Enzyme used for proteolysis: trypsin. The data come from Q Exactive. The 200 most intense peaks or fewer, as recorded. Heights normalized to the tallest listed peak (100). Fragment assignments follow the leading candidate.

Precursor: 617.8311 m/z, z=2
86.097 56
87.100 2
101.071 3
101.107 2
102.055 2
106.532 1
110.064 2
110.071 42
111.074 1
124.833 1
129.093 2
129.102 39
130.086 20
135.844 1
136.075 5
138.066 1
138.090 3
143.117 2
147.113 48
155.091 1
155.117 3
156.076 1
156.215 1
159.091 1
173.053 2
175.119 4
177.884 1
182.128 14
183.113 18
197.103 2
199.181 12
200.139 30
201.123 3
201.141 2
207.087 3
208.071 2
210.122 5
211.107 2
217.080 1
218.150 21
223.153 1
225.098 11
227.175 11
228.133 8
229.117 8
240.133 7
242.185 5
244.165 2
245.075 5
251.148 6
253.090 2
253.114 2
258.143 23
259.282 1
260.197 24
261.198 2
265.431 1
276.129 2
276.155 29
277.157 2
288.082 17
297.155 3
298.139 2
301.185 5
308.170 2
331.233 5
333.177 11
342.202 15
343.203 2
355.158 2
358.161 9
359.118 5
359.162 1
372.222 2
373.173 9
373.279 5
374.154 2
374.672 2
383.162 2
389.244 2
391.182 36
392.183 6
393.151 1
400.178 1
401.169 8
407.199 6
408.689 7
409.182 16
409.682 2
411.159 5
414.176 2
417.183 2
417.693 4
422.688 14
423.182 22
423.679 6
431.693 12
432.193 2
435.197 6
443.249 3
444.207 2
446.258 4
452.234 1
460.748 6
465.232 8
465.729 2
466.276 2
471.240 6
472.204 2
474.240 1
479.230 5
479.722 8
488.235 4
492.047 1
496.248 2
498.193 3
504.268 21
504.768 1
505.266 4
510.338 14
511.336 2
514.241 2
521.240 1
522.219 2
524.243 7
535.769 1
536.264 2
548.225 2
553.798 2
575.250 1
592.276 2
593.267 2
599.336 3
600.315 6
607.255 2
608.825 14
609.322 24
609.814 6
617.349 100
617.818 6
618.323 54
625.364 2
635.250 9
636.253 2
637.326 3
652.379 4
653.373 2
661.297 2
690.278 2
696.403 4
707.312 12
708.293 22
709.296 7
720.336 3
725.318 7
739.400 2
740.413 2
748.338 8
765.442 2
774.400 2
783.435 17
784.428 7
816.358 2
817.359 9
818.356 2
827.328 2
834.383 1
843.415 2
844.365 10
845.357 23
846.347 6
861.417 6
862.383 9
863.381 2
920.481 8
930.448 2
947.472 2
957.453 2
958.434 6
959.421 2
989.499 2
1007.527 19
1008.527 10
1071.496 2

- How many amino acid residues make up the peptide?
  11 residues in total.

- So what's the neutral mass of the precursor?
  Result 1233.648 Da; calc: (m/z − 1.00728) × 2.

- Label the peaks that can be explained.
  147.113 y1 +K
260.197 y2 +L
373.279 y3 +L
510.338 y4 +H
625.364 y5 +D
696.403 y6 +A
783.435 y7 +S
920.481 y8 +H
460.748 y8^2
1007.527 y9 +S
504.268 y9^2
553.798 y10^2 +V
228.133 b2 +QV
725.318 b7
862.383 b8 +H
431.693 b8^2
488.235 b9^2 +L
129.102 y1-H2O
130.086 y1-NH3
242.185 y2-H2O
452.234 y8-NH3^2
210.122 b2-H2O
211.107 b2-NH3
297.155 b3-H2O
298.139 b3-NH3
435.197 b4-NH3
521.240 b5-H2O
592.276 b6-H2O
593.267 b6-NH3
707.312 b7-H2O
708.293 b7-NH3
844.365 b8-H2O
845.357 b8-NH3
422.688 b8-H2O^2
423.182 b8-NH3^2
957.453 b9-H2O
958.434 b9-NH3
479.230 b9-H2O^2
479.722 b9-NH3^2
535.769 b10-H2O^2
536.264 b10-NH3^2
101.071 a1
200.139 a2
834.383 a8
608.825 prec-H2O^2
609.322 prec-NH3^2
197.103 SH-CO internal
199.181 LL-CO internal
207.087 SH-H2O internal
223.153 HL-CO internal
225.098 SH internal
227.175 LL internal
251.148 HL internal
253.090 DH internal
411.159 HSAD internal
86.097 imm. L/I
101.107 imm. K
110.071 imm. H
87.100 imm. L/I isotope
111.074 imm. H isotope
201.141 a2 isotope
261.198 y2 isotope
423.679 b8-NH3^2 isotope
432.193 b8^2 isotope
504.768 y9^2 isotope
709.296 b7-NH3 isotope
863.381 b8 isotope
1008.527 y9 isotope

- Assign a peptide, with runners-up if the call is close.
  QVSHSADHLLK 99%

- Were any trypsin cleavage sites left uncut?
  Zero.